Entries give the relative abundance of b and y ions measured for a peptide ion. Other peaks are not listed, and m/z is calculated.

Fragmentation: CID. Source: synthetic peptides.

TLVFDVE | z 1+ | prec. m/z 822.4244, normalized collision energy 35
247.129(1) y2
314.207(6) b3
362.156(14) y3
461.276(10) b4
509.224(26) y4
576.303(32) b5
608.293(12) y5
675.371(100) b6

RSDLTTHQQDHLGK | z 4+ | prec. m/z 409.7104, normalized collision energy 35
147.113(3) y1
204.134(10) y2
227.642(13) y4^2
285.156(3) y5^2
287.153(6) b5^2
317.218(21) y3
321.498(25) y8^3
349.185(12) y6^2
355.181(19) y9^3
356.512(1) b9^3
359.167(100) b3
388.863(16) y10^3
394.855(21) b10^3
426.558(46) y11^3
440.541(16) b11^3
454.277(9) y4
464.900(3) y12^3
470.236(4) b8^2
472.251(50) b4
478.236(7) b12^3
481.744(38) y8^2
493.911(1) y13^3
497.243(25) b13^3
532.268(40) y9^2
534.265(4) b9^2
569.304(6) y5
573.299(16) b5
582.791(46) y10^2
591.779(26) b10^2
660.308(13) b11^2
674.347(9) b6
697.363(4) y6
825.421(4) y7

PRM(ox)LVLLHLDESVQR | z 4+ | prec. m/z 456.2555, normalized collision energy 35
175.119(3) y1
201.102(4) b3^2
245.143(5) y4^2
254.161(4) b2
257.644(13) b4^2
303.178(43) y2
307.178(36) b5^2
326.197(4) b8^3
363.720(16) b6^2
367.177(1) y6^2
401.197(7) b3
402.246(37) y3
403.891(5) y10^3
420.262(2) b7^2
423.719(8) y7^2
436.914(9) y11^3
445.248(12) b11^3
474.259(3) b12^3
474.609(12) y12^3
488.792(14) b8^2
489.278(23) y4
492.249(20) y8^2
507.282(1) b13^3
514.281(28) b4
523.620(5) y13^3
545.334(3) b9^2
548.791(20) y9^2
549.968(13) b14^3
575.654(5) y14^3
602.847(11) b10^2
605.333(100) y10^2
613.349(10) b5
618.321(11) y5
654.867(20) y11^2
667.368(33) b11^2
710.884(50) b12^2
726.433(2) b6
733.348(11) y6
760.419(1) b13^2
839.517(2) b7
846.432(7) y7

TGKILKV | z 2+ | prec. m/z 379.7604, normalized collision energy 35
118.086(12) y1
159.076(10) b2
246.181(27) y2
287.171(17) b3
300.726(43) y5^2
321.221(100) b6^2
329.237(24) y6^2
359.265(22) y3
400.255(34) b4
472.349(40) y4
513.340(94) b5
600.444(15) y5
641.434(40) b6
657.466(9) y6

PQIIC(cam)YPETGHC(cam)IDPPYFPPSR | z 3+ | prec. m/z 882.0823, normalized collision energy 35
339.203(8) b3
359.204(1) y3
432.224(2) y7^2
452.287(6) b4
456.257(11) y4
480.751(12) y8^2
538.264(2) y9^2
594.806(2) y10^2
603.325(4) y5
612.317(4) b5
648.806(4) b11^2
728.821(5) b12^2
743.351(3) y12^2
766.388(4) y6
771.862(2) y13^2
775.381(23) b6
785.363(7) b13^2
822.385(8) y14^2
842.877(100) b14^2
863.441(6) y7
872.433(3) b7
935.433(17) y16^2
939.929(1) b16^2
960.494(94) y8
1001.476(5) b8
1016.965(8) y17^2
1021.461(3) b17^2
1075.521(5) y9
1094.995(4) b18^2
1096.980(18) y18^2
1102.524(3) b9
1143.522(2) b19^2
1153.522(27) y19^2
1159.545(2) b10
1188.605(6) y10
1192.048(2) b20^2
1210.064(36) y20^2
1235.564(4) b21^2
1274.093(1) y21^2
1348.635(6) y11
1485.694(1) y12
1684.746(4) b14

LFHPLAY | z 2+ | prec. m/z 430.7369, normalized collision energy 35
182.081(54) y1
253.118(17) y2
261.160(2) b2
300.661(1) y5^2
340.200(8) b6^2
398.219(21) b3
463.255(19) y4
600.314(5) y5
608.355(23) b5
679.393(100) b6
747.382(3) y6

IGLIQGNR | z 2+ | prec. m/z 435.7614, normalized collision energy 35
171.113(7) b2
175.119(12) y1
284.197(39) b3
289.162(3) y2
294.167(5) y5^2
346.183(50) y3
350.709(19) y6^2
379.219(4) y7^2
397.281(21) b4
474.242(100) y4
525.340(13) b5
587.326(52) y5
700.410(11) y6
757.432(19) y7

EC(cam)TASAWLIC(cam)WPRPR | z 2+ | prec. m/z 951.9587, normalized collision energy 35
272.172(6) y2
391.128(3) b3
428.273(1) y3
462.165(2) b4
492.763(2) y7^2
525.326(15) y4
549.197(2) b5
620.234(4) b6
642.345(9) y9^2
711.405(16) y5
721.380(8) y11^2
756.898(7) y12^2
806.314(9) b7
807.422(16) y13^2
816.377(3) b13^2
864.903(3) b14^2
871.436(23) y6
887.437(100) y14^2
919.398(23) b8
984.520(12) y7
1032.482(5) b9
1097.604(8) y8
1192.513(5) b10
1283.683(5) y9
1354.720(2) y10
1378.592(2) b11
1441.752(3) y11
1613.837(3) y13
1631.746(12) b13
1728.798(3) b14